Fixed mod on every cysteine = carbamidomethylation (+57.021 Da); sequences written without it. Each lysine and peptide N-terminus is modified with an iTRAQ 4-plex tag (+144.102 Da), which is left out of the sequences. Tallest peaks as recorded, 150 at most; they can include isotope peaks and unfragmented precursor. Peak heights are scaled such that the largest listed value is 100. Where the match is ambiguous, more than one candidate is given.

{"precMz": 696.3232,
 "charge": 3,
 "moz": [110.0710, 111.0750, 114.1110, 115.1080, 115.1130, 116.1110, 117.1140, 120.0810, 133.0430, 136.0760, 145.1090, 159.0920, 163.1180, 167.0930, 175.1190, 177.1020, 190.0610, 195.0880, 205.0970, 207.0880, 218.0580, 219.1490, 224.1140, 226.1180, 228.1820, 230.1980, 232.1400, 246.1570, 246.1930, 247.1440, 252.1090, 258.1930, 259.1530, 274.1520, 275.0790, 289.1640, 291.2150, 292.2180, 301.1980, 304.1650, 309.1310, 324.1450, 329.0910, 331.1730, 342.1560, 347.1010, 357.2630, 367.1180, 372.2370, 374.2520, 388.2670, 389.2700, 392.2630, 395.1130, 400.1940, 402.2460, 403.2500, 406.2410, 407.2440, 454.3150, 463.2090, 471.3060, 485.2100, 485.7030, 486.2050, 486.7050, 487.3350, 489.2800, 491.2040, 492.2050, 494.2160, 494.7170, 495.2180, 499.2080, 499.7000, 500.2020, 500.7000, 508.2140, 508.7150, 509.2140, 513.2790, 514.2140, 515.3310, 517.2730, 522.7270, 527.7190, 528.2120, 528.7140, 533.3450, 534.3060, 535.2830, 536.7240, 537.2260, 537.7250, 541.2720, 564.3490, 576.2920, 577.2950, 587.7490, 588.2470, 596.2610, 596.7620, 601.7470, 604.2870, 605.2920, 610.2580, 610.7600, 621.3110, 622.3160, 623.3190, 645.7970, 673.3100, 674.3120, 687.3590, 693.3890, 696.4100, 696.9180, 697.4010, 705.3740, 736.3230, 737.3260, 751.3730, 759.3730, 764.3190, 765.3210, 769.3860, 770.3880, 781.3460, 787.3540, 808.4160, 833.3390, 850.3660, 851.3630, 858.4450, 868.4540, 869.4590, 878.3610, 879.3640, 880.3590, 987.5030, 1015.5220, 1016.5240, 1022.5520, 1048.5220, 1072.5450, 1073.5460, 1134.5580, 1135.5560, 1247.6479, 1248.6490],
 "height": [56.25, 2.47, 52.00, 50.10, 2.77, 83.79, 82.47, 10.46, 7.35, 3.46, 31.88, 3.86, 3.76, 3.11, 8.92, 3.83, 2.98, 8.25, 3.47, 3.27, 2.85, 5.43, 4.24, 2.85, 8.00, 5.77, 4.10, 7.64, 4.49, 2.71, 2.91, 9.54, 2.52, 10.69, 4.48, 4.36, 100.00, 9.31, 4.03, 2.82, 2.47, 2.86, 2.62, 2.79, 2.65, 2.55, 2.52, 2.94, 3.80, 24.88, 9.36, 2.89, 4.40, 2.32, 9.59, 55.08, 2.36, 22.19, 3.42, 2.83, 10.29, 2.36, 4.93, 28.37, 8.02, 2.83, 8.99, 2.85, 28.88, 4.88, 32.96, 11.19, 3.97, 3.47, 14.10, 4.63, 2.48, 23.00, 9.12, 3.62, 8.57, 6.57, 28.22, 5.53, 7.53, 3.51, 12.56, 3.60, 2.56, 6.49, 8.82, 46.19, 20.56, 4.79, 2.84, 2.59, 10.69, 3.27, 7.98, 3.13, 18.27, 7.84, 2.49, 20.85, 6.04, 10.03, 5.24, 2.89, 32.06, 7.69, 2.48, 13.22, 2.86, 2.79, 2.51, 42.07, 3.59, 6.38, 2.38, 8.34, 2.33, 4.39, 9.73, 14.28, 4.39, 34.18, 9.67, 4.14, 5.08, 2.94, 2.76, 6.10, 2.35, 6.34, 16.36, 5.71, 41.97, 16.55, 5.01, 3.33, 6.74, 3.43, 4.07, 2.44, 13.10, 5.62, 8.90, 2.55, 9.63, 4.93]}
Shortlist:
1) EGCLCNHGFVFSEDK (confidence 99%)
Mods: only the fixed ones | Intensity explained: 66% | Observed mass: 2085.948 Da
Peak assignments: 110.0710 imm H; 111.0750 imm H M+1; 114.1110 tag reporter; 115.1080 tag reporter; 115.1130 tag reporter; 116.1110 tag reporter; 117.1140 tag reporter; 120.0810 imm F; 133.0430 imm C(cam); 145.1090 cleaved tag; 167.0930 internal-HG-CO; 177.1020 internal-GF-CO; 195.0880 internal-HG; 205.0970 internal-GF; 218.0580 internal-GC; 219.1490 internal-FV-CO; 224.1140 internal-NH-CO; 246.1570 a_1; 247.1440 internal-FV; 252.1090 internal-NH; 274.1520 b_1; 275.0790 internal-CN; 291.2150 y_1; 292.2180 y_1 M+1; 304.1650 internal-GFV; 309.1310 internal-NHG; 331.1730 b_2; 342.1560 internal-HGF; 406.2410 y_2; 407.2440 y_2 M+1; 463.2090 a_3; 491.2040 b_3; 492.2050 b_3 M+1; 499.2080 b_7-H2O²⁺; 499.7000 b_7-NH3²⁺; 500.2020 b_7-NH3²⁺ M+1; 500.7000 b_7-NH3²⁺ M+2; 508.2140 b_7²⁺; 508.7150 b_7²⁺ M+1; 509.2140 b_7²⁺ M+2; 517.2730 y_3-H2O; 527.7190 b_8-H2O²⁺; 528.2120 b_8-NH3²⁺; 528.7140 b_8-NH3²⁺ M+1; 535.2830 y_3; 536.7240 b_8²⁺; 537.2260 b_8²⁺ M+1; 537.7250 b_8²⁺ M+2; 576.2920 a_4; 577.2950 a_4 M+1; 601.7470 b_9-NH3²⁺; 604.2870 b_4; 605.2920 b_4 M+1; 610.2580 b_9²⁺; 610.7600 b_9²⁺ M+1; 622.3160 y_4; 623.3190 y_4 M+1; 736.3230 a_5; 737.3260 a_5 M+1; 751.3730 y_5-H2O; 764.3190 b_5; 765.3210 b_5 M+1; 769.3860 y_5; 770.3880 y_5 M+1; 850.3660 a_6; 851.3630 a_6 M+1; 868.4540 y_6; 869.4590 y_6 M+1; 878.3610 b_6; 879.3640 b_6 M+1; 1015.5220 y_7; 1016.5240 y_7 M+1; 1072.5450 y_8; 1073.5460 y_8 M+1

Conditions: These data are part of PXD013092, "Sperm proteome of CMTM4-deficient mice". The material is from Mus musculus. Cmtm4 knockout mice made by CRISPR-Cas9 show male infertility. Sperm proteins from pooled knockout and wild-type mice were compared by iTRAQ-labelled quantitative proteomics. The sample: material: sperm; itraq mix: Cmtm4 knockout and wild type. Cleavage enzyme: trypsin. The mass spectrometer used for acquisition was Q Exactive.